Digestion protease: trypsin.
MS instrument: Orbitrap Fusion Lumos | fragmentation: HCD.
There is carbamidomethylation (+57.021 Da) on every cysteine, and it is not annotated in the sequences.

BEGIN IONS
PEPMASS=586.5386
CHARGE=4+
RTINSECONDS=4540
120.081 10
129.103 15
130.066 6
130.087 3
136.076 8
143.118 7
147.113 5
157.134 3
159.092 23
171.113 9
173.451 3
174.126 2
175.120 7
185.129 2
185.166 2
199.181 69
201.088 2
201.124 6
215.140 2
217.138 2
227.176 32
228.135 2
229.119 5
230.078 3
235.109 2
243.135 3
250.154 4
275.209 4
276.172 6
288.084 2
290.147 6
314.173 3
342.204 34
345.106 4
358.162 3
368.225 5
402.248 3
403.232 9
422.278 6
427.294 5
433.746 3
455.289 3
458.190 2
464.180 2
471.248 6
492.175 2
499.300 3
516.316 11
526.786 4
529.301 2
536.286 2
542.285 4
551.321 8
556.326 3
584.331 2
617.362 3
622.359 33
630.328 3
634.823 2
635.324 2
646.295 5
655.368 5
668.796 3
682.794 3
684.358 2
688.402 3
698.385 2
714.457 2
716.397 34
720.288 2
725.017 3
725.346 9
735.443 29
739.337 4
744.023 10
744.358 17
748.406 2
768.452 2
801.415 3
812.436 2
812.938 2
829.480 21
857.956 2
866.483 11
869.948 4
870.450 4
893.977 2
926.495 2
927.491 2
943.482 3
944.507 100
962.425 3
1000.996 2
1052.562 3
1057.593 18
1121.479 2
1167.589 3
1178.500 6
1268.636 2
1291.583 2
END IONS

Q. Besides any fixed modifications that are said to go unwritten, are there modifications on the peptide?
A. No, there is none to report.

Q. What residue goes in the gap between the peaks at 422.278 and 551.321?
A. The separation is 129.043, consistent with glutamate (E) at residue mass 129.043.

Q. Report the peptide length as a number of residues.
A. It contains 20 residues.

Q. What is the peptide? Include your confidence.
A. LGGDDFDQKVTDWMIAEFKK [firm]

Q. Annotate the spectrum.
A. y5 (622.359), y6 (735.443), imm W (159.092), y19^3 iso1 (744.358), y1-H2O (129.103), y7 (866.483), imm F (120.081), y19^3 (744.023), b2 (171.113), y4 (551.321), a2 (143.118), y3 (422.278), y6^2 (368.225), y1 (147.113), b12^2 (646.295), internal GGDD (345.106), y14^2 iso1 (870.450), y2 (275.209), y8^2 (526.786), b13^2 (739.337), y14^2 (869.948), y15^2 (943.482), internal GGD (230.078), y7^2 (433.746), y18^3 (725.017), y8 (1052.562), y1-NH3 (130.087), internal IAE (314.173), y9 (1167.589), b12 (1291.583), y10 (1268.636), y16^2 (1000.996), b7 (720.288), y13^2 iso1 (812.938), internal GDD (288.084), b5 (458.190), y12^2 (748.406), y10^2 iso1 (635.324), y13^2 (812.436), y11^2 (684.358), y10^2 (634.823), b3 (228.135)